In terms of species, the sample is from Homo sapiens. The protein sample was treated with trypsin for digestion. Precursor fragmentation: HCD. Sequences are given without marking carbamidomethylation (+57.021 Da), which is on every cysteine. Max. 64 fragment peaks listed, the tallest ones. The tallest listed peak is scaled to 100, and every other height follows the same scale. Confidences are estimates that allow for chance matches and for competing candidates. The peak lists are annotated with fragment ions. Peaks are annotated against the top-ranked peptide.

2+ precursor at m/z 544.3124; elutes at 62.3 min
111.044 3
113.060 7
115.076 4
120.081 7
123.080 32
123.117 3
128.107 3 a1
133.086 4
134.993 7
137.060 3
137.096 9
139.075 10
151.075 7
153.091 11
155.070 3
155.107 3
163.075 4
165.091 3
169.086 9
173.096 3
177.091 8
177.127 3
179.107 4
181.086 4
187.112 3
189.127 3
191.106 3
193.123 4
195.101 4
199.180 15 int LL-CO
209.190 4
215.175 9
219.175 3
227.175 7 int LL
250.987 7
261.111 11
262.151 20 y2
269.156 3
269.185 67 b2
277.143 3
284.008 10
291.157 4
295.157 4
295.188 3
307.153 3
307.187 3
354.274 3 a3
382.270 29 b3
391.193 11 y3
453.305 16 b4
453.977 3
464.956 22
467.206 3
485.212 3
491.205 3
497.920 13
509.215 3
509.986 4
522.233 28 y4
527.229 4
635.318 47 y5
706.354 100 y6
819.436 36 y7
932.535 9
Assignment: (ac)-LLLAIMESR
Match confidence: 50%
Also possible: (ac)-LLLALMESR 50%
The sequence fits with Ile and with Leu.
Precursor neutral mass: 1086.610 Da